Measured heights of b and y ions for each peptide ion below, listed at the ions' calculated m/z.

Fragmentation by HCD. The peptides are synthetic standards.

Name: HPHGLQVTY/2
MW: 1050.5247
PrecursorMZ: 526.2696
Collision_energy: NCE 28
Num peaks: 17
182.08 62 y1
235.12 29 b2
271.65 2 b5++
283.13 92 y2
335.67 100 b6++
372.18 3 b3
382.20 4 y3
385.21 65 b7++
429.20 2 b4
435.73 50 b8++
510.26 1 y4
542.28 12 b5
670.34 60 b6
769.41 67 b7
817.42 6 y7
870.46 16 b8
914.47 4 y8

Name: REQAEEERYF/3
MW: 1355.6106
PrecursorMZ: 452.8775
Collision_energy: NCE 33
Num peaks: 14
166.09 83 y1
207.61 9 b3++
286.15 43 b2
414.21 93 b3
485.25 100 b4
485.25 100 y3
514.74 17 b8++
596.27 13 b9++
614.29 83 b5
614.29 83 y4
743.33 79 b6
743.34 79 y5
872.37 23 b7
872.38 23 y6

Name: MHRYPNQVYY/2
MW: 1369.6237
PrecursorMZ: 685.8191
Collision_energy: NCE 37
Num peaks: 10
182.08 78 y1
269.11 57 b2
345.14 25 y2
400.19 38 b6++
425.21 50 b3
464.22 67 b7++
588.27 35 b4
799.37 100 b6
927.43 91 b7
1102.53 22 y8